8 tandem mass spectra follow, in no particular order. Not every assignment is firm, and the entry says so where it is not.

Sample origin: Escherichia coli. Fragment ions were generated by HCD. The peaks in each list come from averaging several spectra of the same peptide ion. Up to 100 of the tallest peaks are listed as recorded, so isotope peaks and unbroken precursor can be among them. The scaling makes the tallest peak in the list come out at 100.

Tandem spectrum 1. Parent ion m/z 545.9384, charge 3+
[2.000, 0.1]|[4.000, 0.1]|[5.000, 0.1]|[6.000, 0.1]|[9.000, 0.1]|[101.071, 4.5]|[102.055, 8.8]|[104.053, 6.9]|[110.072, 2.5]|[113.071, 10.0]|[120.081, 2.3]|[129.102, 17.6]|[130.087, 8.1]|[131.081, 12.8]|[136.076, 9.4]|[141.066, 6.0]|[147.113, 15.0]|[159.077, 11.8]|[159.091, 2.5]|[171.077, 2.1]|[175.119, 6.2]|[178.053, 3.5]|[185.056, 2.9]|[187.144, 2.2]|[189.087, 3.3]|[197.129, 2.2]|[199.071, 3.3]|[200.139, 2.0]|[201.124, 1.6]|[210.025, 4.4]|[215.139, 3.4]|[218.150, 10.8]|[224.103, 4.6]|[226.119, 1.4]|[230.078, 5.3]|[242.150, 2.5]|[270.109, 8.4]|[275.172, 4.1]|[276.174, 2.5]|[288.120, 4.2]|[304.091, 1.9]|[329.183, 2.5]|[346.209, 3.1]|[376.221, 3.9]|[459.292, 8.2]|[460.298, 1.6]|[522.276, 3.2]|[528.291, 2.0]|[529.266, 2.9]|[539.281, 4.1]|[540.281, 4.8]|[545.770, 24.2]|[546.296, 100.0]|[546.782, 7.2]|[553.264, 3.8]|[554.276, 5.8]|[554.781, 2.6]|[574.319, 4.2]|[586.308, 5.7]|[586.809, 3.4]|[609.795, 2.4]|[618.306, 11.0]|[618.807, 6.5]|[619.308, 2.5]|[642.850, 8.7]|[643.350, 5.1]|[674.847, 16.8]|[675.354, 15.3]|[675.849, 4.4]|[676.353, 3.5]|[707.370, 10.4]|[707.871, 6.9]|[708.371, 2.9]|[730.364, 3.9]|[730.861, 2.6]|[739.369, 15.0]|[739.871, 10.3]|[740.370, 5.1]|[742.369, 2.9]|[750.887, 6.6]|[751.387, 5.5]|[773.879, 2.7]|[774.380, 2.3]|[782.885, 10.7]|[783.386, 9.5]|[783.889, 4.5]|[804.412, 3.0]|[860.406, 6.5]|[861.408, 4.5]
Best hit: ASELQRM(ox)ETDLQAK
Estimated confidence: confident
Taxon: Escherichia coli
Order not shown by the fragments: R6-M7, E8-T9
Identified fragments: 147.113 [y1]; 218.150 [y2]; 346.209 [y3]; 459.292 [y4]; 574.319 [y5]; 804.412 [y7]; 554.276 [y9++]; 618.306 [y10++]; 674.847 [y11++]; 739.369 [y12++]; 782.885 [y13++]; 159.077 [b2]; 288.120 [b3]; 529.266 [b5]; 129.102 [y1-H2O]; 130.087 [y1-NH3]; 200.139 [y2-H2O]; 201.124 [y2-NH3]; 329.183 [y3-NH3]; 522.276 [y9-CH4SO++]; 586.308 [y10-CH4SO++]; 609.795 [y10-NH3++]; 642.850 [y11-CH4SO++]; 707.370 [y12-CH4SO++]; 730.364 [y12-H2O++]; 750.887 [y13-CH4SO++]; 773.879 [y13-H2O++]; 141.066 [b2-H2O]; 270.109 [b3-H2O]; 131.081 [a2]; 242.150 [internal-LQ]; 101.071 [imm. Q]; 102.055 [imm. E]; 104.053 [imm. M]; 460.298 [y4 isotope]; 554.781 [y9++ isotope]; 586.809 [y10-CH4SO++ isotope]; 618.807 [y10++ isotope]; 619.308 [y10++ 2nd isotope]; 643.350 [y11-CH4SO++ isotope]; 675.354 [y11++ isotope]; 675.849 [y11++ 2nd isotope]; 676.353 [y11++ 3rd isotope]; 707.871 [y12-CH4SO++ isotope]; 708.371 [y12-CH4SO++ 2nd isotope]; 730.861 [y12-H2O++ isotope]; 739.871 [y12++ isotope]; 740.370 [y12++ 2nd isotope]; 751.387 [y13-CH4SO++ isotope]; 774.380 [y13-H2O++ isotope]; 783.386 [y13++ isotope]; 783.889 [y13++ 2nd isotope]

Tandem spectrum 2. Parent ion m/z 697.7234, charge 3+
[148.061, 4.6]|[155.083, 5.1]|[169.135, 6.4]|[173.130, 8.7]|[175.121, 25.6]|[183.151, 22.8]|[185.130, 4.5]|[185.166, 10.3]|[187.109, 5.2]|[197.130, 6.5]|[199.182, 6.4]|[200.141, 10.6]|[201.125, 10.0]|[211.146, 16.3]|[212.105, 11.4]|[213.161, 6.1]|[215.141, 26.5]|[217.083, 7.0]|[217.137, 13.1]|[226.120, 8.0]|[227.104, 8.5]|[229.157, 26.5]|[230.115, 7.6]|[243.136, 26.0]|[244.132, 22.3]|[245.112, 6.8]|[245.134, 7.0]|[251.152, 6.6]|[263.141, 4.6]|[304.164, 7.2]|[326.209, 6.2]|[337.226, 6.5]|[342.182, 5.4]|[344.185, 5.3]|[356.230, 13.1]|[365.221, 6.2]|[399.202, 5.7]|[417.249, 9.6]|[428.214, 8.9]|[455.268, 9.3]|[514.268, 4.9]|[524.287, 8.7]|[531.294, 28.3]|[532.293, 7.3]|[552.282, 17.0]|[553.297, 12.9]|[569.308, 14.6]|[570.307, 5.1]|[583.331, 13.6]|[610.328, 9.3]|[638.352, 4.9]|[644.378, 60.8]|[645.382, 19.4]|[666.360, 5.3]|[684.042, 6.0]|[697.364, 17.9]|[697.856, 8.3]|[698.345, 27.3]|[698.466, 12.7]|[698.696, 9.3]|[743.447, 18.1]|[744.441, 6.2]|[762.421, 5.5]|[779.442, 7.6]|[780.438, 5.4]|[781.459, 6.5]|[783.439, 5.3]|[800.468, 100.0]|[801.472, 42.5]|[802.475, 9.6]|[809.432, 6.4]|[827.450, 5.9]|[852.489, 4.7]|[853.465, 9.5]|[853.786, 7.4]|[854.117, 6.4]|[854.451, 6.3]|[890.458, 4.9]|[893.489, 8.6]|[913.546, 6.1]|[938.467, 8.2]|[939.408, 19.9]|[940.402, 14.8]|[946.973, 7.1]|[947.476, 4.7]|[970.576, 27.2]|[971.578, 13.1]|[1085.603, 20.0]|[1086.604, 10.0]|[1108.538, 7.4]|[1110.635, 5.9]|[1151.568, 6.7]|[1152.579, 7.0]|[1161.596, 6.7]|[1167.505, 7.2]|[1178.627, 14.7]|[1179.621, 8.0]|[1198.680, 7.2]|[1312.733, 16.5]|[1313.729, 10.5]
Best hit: AVGGVANPINLDGLGVLNLER
Estimated confidence: confident
Taxon: Escherichia coli
Order not shown by the fragments: A1-A6
Identified fragments: 175.121 [y1]; 304.164 [y2]; 417.249 [y3]; 531.294 [y4]; 644.378 [y5]; 743.447 [y6]; 800.468 [y7]; 913.546 [y8]; 970.576 [y9]; 1085.603 [y10]; 1198.680 [y11]; 1312.733 [y12]; 455.268 [b6]; 569.308 [b7]; 666.360 [b8]; 779.442 [b9]; 893.489 [b10]; 1178.627 [b13]; 514.268 [y4-NH3]; 783.439 [y7-NH3]; 552.282 [b7-NH3]; 762.421 [b9-NH3]; 1161.596 [b13-NH3]; 200.141 [a3]; 183.151 [internal-PI-CO]; 185.166 [internal-VL-CO]; 211.146 [internal-PI]; 212.105 [internal-NP]; 213.161 [internal-VL]; 215.141 [internal-LE-CO]; 243.136 [internal-LE]; 342.182 [internal-GVAN]; 553.297 [internal-PINLD]; 610.328 [internal-PINLDG]; 532.293 [y4 isotope]; 570.307 [b7 isotope]; 645.382 [y5 isotope]; 744.441 [y6 isotope]; 780.438 [b9 isotope]; 801.472 [y7 isotope]; 802.475 [y7 2nd isotope]; 971.578 [y9 isotope]; 1086.604 [y10 isotope]; 1179.621 [b13 isotope]; 1313.729 [y12 isotope]

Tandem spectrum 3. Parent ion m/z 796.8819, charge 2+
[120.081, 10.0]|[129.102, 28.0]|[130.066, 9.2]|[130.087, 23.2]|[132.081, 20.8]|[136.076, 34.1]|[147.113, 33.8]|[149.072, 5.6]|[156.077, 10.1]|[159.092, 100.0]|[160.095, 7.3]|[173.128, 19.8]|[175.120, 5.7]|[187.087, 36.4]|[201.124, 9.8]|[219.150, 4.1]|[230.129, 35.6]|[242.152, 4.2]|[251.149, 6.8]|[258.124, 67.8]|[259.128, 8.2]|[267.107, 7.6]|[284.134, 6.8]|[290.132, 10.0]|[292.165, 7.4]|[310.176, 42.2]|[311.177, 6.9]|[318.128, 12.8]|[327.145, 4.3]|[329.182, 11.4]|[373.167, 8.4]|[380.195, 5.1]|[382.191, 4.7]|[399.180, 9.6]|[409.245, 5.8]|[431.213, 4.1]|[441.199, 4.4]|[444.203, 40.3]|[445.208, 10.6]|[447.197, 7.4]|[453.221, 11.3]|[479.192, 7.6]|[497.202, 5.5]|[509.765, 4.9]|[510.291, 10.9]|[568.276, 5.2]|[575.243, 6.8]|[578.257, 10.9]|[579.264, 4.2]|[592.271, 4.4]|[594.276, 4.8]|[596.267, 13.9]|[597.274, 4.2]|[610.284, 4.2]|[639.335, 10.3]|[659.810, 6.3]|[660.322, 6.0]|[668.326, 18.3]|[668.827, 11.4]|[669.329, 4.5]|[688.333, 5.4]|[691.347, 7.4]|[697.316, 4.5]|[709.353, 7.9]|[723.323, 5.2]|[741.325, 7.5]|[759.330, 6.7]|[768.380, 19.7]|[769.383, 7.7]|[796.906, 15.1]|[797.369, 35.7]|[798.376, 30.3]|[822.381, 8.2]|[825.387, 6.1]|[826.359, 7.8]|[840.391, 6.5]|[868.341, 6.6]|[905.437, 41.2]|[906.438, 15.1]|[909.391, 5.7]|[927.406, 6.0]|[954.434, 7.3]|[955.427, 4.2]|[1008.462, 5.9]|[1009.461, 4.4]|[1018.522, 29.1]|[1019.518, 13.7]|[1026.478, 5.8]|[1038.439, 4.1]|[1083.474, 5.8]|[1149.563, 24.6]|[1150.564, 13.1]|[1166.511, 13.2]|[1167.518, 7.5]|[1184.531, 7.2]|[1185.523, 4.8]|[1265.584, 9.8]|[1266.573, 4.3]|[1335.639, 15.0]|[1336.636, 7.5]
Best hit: AWWMLHEETVYK
Estimated confidence: confident
Taxon: Escherichia coli
Order not shown by the fragments: A1-W2
Identified fragments: 147.113 [y1]; 310.176 [y2]; 409.245 [y3]; 510.291 [y4]; 639.335 [y5]; 768.380 [y6]; 905.437 [y7]; 453.221 [y7++]; 1018.522 [y8]; 509.765 [y8++]; 1149.563 [y9]; 1335.639 [y10]; 668.326 [y10++]; 258.124 [b2]; 444.203 [b3]; 575.243 [b4]; 688.333 [b5]; 825.387 [b6]; 954.434 [b7]; 1083.474 [b8]; 1184.531 [b9]; 129.102 [y1-H2O]; 130.087 [y1-NH3]; 292.165 [y2-H2O]; 659.810 [y10-NH3++]; 1166.511 [b9-H2O]; 1265.584 [b10-H2O]; 230.129 [a2]; 173.128 [internal-TV-CO]; 201.124 [internal-TV]; 251.149 [internal-LH]; 267.107 [internal-HE]; 290.132 [internal-WM-CO]; 318.128 [internal-WM]; 373.167 [internal-WW]; 380.195 [internal-LHE]; 382.191 [internal-MLH]; 431.213 [internal-WML]; 497.202 [internal-HEET]; 568.276 [internal-WMLH]; 136.076 [imm. Y]; 159.092 [imm. W]; 160.095 [imm. W isotope]; 259.128 [b2 isotope]; 311.177 [y2 isotope]; 445.208 [b3 isotope]; 660.322 [y10-NH3++ isotope]; 668.827 [y10++ isotope]; 669.329 [y10++ 2nd isotope]; 769.383 [y6 isotope]; 906.438 [y7 isotope]; 955.427 [b7 isotope]; 1019.518 [y8 isotope]; 1150.564 [y9 isotope]; 1167.518 [b9-H2O isotope]; 1185.523 [b9 isotope]; 1266.573 [b10-H2O isotope]; 1336.636 [y10 isotope]

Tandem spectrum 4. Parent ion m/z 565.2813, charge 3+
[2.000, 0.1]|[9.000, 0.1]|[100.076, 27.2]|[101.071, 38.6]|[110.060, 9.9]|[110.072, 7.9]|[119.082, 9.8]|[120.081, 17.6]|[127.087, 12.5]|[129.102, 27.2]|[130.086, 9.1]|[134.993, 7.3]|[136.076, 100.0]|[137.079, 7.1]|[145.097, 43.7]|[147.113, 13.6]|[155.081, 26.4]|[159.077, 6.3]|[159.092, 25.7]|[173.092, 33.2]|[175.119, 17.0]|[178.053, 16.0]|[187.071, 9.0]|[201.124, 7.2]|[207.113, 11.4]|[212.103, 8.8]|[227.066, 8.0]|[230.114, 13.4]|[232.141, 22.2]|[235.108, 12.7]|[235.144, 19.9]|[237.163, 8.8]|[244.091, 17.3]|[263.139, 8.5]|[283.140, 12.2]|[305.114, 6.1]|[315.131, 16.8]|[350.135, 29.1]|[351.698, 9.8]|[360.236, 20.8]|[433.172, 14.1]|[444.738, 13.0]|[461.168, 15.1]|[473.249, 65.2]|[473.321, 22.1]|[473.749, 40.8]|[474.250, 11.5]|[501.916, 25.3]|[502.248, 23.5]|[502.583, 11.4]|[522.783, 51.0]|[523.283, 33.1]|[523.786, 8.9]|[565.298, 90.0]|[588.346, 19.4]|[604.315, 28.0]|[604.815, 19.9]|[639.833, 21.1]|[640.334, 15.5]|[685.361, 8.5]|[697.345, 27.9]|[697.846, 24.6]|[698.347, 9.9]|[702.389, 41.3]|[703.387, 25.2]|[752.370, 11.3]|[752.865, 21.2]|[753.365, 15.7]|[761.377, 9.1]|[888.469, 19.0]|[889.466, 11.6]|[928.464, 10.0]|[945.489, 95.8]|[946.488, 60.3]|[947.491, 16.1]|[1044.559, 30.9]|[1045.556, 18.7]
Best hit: ATQDAYVGWNDIKGR
Estimated confidence: confident
Order not shown by the fragments: A1-T2
Identified fragments: 175.119 [y1]; 232.141 [y2]; 360.236 [y3]; 473.321 [y4]; 237.163 [y4++]; 588.346 [y5]; 702.389 [y6]; 351.698 [y6++]; 888.469 [y7]; 444.738 [y7++]; 945.489 [y8]; 473.249 [y8++]; 1044.559 [y9]; 522.783 [y9++]; 604.315 [y10++]; 639.833 [y11++]; 697.345 [y12++]; 761.377 [y13++]; 173.092 [b2]; 685.361 [y6-NH3]; 928.464 [y8-NH3]; 752.370 [y13-H2O++]; 752.865 [y13-NH3++]; 155.081 [b2-H2O]; 283.140 [b3-H2O]; 145.097 [a2]; 159.077 [internal-DA-CO]; 187.071 [internal-DA]; 207.113 [internal-AY-CO]; 212.103 [internal-TQ-H2O]; 230.114 [internal-TQ]; 235.108 [internal-AY]; 235.144 [internal-YV-CO]; 244.091 [internal-QD]; 263.139 [internal-YV]; 315.131 [internal-QDA]; 350.135 [internal-DAY]; 101.071 [imm. Q]; 136.076 [imm. Y]; 159.092 [imm. W]; 137.079 [imm. Y isotope]; 473.749 [y8++ isotope]; 474.250 [y8++ 2nd isotope]; 523.283 [y9++ isotope]; 523.786 [y9++ 2nd isotope]; 604.815 [y10++ isotope]; 640.334 [y11++ isotope]; 697.846 [y12++ isotope]; 698.347 [y12++ 2nd isotope]; 703.387 [y6 isotope]; 753.365 [y13-NH3++ isotope]; 889.466 [y7 isotope]; 946.488 [y8 isotope]; 947.491 [y8 2nd isotope]; 1045.556 [y9 isotope]

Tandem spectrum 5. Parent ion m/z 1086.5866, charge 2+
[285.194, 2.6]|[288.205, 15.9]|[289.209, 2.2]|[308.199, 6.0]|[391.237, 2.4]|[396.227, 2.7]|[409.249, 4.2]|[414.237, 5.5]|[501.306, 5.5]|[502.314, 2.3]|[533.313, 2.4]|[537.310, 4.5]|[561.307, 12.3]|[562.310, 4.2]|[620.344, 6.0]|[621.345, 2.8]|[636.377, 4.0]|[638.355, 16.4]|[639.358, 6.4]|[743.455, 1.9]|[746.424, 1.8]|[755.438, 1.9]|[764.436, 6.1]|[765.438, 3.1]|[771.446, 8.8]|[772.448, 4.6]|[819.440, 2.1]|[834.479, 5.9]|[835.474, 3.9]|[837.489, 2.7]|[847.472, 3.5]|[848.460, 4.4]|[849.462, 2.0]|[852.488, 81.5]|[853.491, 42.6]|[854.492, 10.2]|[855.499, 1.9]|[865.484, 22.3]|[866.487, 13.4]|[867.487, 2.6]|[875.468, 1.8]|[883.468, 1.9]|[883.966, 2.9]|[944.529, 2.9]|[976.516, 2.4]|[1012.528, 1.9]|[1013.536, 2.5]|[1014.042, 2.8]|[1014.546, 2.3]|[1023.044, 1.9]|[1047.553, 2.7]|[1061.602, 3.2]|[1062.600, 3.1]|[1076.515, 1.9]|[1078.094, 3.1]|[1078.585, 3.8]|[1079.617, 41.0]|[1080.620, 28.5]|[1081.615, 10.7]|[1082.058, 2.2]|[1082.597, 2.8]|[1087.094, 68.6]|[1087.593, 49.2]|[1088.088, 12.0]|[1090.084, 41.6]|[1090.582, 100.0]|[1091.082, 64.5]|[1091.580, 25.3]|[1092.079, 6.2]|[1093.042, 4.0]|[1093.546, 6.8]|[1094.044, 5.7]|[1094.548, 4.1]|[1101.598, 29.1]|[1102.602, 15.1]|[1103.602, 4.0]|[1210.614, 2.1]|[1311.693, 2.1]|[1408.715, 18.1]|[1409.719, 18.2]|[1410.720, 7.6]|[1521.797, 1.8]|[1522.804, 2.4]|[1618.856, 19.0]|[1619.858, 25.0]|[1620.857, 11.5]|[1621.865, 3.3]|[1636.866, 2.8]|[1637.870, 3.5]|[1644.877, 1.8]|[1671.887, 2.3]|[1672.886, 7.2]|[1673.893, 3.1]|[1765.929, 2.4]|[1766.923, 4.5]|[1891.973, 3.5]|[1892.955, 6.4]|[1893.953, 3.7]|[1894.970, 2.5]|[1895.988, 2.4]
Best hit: AVDNALRDFELSGIGLPKEK
Estimated confidence: possible
Identified fragments: 501.306 [y4]; 1671.887 [b16]; 1013.536 [b19++]; 1078.094 [precursor-NH3++]; 502.314 [y4 isotope]; 1014.042 [b19++ isotope]; 1014.546 [b19++ 2nd isotope]; 1078.585 [precursor-NH3++ isotope]

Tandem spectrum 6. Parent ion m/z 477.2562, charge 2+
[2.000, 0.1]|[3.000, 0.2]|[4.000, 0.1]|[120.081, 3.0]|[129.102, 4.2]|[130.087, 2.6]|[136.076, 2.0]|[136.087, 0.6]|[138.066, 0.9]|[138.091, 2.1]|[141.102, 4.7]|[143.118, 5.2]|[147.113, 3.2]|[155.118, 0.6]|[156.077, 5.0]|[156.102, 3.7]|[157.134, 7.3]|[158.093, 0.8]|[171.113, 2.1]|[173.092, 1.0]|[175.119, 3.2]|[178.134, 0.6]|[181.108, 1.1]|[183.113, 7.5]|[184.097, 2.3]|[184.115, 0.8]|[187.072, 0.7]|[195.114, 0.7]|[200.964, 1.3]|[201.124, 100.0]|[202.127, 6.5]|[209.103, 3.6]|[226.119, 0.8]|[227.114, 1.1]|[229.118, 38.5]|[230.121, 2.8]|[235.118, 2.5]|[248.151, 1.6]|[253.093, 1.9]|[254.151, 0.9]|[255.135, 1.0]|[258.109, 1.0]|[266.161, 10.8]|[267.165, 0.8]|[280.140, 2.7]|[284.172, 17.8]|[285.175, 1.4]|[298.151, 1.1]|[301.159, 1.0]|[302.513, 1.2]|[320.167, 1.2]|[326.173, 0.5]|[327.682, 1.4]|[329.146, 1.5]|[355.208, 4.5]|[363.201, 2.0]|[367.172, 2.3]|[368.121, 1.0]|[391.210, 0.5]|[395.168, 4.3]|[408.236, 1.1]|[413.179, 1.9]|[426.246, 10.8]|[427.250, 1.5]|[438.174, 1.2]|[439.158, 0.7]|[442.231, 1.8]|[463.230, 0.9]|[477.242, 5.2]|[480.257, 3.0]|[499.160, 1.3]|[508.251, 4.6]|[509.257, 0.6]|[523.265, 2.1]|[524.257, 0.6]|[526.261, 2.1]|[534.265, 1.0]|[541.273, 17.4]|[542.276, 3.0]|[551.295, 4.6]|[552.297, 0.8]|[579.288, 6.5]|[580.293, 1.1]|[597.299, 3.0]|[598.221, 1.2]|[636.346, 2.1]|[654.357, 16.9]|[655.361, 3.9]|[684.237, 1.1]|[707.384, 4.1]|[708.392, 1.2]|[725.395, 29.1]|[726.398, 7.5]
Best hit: DLALDAAHK
Estimated confidence: confident
Taxon: Escherichia coli
Order not shown by the fragments: D1-L2
Identified fragments: 147.113 [y1]; 284.172 [y2]; 355.208 [y3]; 426.246 [y4]; 541.273 [y5]; 654.357 [y6]; 327.682 [y6++]; 725.395 [y7]; 363.201 [y7++]; 229.118 [b2]; 129.102 [y1-H2O]; 130.087 [y1-NH3]; 266.161 [y2-H2O]; 408.236 [y4-H2O]; 523.265 [y5-H2O]; 636.346 [y6-H2O]; 707.384 [y7-H2O]; 201.124 [a2]; 181.108 [internal-AH-CO]; 187.072 [internal-DA]; 209.103 [internal-AH]; 258.109 [internal-DAA]; 280.140 [internal-AAH]; 395.168 [internal-DAAH]; 202.127 [a2 isotope]; 230.121 [b2 isotope]; 267.165 [y2-H2O isotope]; 285.175 [y2 isotope]; 427.250 [y4 isotope]; 542.276 [y5 isotope]; 655.361 [y6 isotope]; 708.392 [y7-H2O isotope]; 726.398 [y7 isotope]

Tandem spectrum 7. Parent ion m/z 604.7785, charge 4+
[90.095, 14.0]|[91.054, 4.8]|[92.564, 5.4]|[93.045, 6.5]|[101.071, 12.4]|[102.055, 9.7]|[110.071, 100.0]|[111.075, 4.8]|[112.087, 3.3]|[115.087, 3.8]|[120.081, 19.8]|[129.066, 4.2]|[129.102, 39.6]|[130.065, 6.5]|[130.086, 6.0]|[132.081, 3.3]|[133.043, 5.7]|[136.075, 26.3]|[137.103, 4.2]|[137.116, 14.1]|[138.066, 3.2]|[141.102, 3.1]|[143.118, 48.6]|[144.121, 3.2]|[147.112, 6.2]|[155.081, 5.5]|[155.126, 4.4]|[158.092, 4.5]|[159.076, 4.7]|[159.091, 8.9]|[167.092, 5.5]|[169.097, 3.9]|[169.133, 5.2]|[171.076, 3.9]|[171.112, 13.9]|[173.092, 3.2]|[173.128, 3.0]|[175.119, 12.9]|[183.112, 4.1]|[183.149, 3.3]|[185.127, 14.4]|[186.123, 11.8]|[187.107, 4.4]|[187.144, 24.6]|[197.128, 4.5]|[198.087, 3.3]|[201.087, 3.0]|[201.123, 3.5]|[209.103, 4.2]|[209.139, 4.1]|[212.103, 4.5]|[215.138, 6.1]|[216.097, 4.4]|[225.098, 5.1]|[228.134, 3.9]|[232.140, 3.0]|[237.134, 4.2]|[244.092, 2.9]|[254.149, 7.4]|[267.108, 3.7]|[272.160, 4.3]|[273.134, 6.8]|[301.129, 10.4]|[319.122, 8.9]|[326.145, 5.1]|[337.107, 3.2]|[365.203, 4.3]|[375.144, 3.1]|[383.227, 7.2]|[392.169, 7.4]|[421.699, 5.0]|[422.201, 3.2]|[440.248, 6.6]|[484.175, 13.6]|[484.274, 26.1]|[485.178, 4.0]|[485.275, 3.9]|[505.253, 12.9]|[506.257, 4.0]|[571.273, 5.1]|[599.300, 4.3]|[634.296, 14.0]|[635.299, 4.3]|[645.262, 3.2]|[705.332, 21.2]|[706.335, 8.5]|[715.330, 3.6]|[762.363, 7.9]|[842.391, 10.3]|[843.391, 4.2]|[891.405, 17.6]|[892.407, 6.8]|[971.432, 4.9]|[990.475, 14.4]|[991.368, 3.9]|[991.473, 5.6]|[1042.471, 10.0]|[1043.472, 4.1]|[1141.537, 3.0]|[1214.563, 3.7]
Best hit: C(cam)WHYTQDVGKVAEHAEIC(cam)GR
Estimated confidence: confident
Taxon: Escherichia coli
Order not shown by the fragments: C1-H3, Y4-D7, V8-K10
Identified fragments: 175.119 [y1]; 232.140 [y2]; 392.169 [y3]; 505.253 [y4]; 634.296 [y5]; 705.332 [y6]; 842.391 [y7]; 421.699 [y7++]; 971.432 [y8]; 1042.471 [y9]; 1141.537 [y10]; 571.273 [y10++]; 484.175 [b3]; 991.368 [b7]; 158.092 [y1-NH3]; 375.144 [y3-NH3]; 762.363 [y14-NH3++]; 133.043 [a1]; 319.122 [a2]; 101.071 [imm. Q]; 102.055 [imm. E]; 110.071 [imm. H]; 112.087 [imm. R-NH3]; 136.075 [imm. Y]; 159.091 [imm. W]; 111.075 [imm. H isotope]; 422.201 [y7++ isotope]; 485.178 [b3 isotope]; 506.257 [y4 isotope]; 635.299 [y5 isotope]; 706.335 [y6 isotope]; 843.391 [y7 isotope]; 1043.472 [y9 isotope]

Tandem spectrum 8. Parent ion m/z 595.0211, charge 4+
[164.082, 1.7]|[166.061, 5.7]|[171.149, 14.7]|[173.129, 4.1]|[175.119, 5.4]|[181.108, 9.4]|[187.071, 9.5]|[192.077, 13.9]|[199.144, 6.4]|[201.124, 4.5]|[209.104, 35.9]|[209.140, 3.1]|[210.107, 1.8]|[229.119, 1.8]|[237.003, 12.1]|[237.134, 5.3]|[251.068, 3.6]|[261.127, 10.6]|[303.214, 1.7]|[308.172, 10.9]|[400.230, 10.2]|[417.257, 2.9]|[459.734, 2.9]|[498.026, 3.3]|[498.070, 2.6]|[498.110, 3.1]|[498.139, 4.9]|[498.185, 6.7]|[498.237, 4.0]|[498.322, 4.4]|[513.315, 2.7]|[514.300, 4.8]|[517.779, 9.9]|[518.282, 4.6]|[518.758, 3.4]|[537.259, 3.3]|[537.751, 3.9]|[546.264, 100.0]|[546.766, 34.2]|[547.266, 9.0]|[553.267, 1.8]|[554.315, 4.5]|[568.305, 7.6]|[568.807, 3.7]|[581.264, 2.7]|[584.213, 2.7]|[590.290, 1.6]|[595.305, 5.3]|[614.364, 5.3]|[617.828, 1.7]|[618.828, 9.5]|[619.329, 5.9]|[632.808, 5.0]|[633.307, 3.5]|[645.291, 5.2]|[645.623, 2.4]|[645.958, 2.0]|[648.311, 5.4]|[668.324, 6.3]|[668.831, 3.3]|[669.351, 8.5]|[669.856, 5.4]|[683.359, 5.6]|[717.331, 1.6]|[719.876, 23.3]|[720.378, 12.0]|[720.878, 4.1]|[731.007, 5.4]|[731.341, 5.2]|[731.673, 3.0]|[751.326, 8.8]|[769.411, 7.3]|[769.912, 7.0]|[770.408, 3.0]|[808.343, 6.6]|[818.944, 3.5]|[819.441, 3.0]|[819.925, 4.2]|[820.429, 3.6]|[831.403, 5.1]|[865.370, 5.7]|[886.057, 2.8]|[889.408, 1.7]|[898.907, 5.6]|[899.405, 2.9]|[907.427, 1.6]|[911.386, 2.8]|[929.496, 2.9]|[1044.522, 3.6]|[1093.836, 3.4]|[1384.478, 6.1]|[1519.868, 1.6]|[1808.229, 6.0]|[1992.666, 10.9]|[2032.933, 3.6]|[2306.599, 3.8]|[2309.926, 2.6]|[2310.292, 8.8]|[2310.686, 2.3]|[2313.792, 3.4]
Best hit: DAASVHGESGMAGYDFVEHNRK
Estimated confidence: probable
Taxon: Escherichia coli
Order not shown by the fragments: D1-A2, A3-S4, G7-G10, G13-Y14, F16-V17, R21-K22
Identified fragments: 303.214 [y2]; 417.257 [y3]; 554.315 [y4]; 683.359 [y5]; 929.496 [y7]; 1044.522 [y8]; 632.808 [y10++]; 668.324 [y11++]; 898.907 [y16++]; 645.291 [y17+++]; 2032.933 [y18]; 731.007 [y20+++]; 187.071 [b2]; 581.264 [b6]; 911.386 [b10]; 400.230 [y3-NH3]; 553.267 [a6]; 633.307 [y10++ isotope]; 645.623 [y17+++ isotope]; 645.958 [y17+++ 2nd isotope]; 668.831 [y11++ isotope]; 731.341 [y20+++ isotope]; 731.673 [y20+++ 2nd isotope]; 899.405 [y16++ isotope]